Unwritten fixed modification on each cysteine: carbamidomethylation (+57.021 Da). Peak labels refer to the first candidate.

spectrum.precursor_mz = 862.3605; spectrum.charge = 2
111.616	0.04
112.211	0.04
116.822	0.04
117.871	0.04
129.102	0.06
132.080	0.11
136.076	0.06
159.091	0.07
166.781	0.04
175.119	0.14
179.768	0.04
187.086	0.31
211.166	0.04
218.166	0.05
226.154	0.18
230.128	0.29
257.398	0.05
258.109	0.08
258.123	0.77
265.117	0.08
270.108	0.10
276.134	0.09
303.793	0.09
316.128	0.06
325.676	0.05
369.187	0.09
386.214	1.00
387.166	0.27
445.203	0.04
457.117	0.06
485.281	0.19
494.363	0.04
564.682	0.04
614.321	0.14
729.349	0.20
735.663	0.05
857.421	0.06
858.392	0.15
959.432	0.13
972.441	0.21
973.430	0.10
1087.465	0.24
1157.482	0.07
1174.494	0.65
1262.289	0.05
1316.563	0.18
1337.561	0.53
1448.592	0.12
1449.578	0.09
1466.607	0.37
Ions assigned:
386.214	y3
258.123	b2
1174.494	y10
1337.561	y11
1466.607	y12
230.128	a2
387.166	b3
1087.465	y9
972.441	y8
729.349	y6
485.281	y4
858.392	y7
614.321	y5
175.119	y1
1448.592	y12-H2O
369.187	y3-NH3
1449.578	y12-NH3
159.091	imm. W
1157.482	y10-NH3
136.076	imm. Y
316.128	WE internal
Peptide: AWEYSDNEDEVPNR - almost certain
Modifications: none
Monoisotopic mass: 1722.7122 Da
Share of listed intensity explained: 71%
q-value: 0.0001
Measured neutral mass: 1722.706 Da
Residues whose order the peaks leave open: A1-W2, P12-N13

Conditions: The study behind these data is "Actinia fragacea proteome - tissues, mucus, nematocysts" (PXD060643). The sample was prepared from Actinia fragacea. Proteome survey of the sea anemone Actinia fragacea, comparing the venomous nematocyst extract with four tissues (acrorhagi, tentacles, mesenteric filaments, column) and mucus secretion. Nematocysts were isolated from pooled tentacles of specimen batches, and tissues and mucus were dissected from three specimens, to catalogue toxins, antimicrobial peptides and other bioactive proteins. Experimental condition: material: nematocysts; extract: SDT buffer protein extract, trypsin digest. Enzyme used for proteolysis: trypsin. Tandem mass spectra were obtained on Q Exactive HF.